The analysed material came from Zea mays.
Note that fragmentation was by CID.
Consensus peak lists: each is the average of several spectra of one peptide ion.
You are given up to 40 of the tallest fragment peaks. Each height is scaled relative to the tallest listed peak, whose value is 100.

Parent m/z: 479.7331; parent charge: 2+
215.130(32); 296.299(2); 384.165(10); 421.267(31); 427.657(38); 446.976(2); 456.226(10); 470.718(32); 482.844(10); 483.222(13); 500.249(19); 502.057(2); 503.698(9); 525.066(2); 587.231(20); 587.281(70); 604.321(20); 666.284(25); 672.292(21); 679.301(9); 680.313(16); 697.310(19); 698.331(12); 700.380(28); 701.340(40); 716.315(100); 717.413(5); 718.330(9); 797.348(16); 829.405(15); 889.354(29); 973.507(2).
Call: ELESTHSR (99%)
Molecular formula: C38H63N13O16
Monoisotopic mass: 957.4516 Da
Share of listed intensity explained: 46%
Backbone bonds with an ion: 5 of 7
Annotation: 215.130 -> a2; 470.718 -> prec-H2O²⁺; 483.222 -> y4-NH3; 500.249 -> y4; 587.281 -> y5; 679.301 -> b6-H2O; 697.310 -> b6; 716.315 -> y6; 829.405 -> y7